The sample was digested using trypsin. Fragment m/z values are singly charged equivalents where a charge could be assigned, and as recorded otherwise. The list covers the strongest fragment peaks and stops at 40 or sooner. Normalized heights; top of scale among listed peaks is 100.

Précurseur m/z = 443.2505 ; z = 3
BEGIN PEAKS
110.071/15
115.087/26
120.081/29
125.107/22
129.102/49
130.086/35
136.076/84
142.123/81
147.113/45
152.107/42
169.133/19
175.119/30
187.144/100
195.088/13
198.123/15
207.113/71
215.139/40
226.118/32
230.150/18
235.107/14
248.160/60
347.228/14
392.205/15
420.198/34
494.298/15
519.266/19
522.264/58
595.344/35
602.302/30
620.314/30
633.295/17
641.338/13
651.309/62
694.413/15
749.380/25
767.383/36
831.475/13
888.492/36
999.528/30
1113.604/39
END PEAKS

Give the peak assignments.
ion	m/z
y1 +K	147.113
y2 +T	248.160
y3 +V	347.228
y4 +F	494.298
y5 +T	595.344
y6 +V	694.413
y7 +H	831.475
y8 +G	888.492
y10 +PQ	1113.604
b2 +LT	215.139
y1-H2O	129.102
y1-NH3	130.086
y2-H2O	230.150
y9-NH3	999.528
a2	187.144
int. PQGH	420.198
int. PQGHV	519.266
int. PQGHVT	620.314
immonium H	110.071
immonium F	120.081

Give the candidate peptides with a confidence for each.
LTPQGHVTFVTK
Est. probability: 99%

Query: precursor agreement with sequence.
+0.1 ppm, based on a calculated m/z of 443.2505.

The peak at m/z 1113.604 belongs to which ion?
m/z 1113.604 corresponds to y10, i.e. the last 10 residues (PQGHVTFVTK), charge 1+.

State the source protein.
SFRICE_000186 (SFRICE_000186, A0A2H1W1R2, Spodoptera frugiperda), residues 131 to 142 (not unique: other genes encoding it, 1).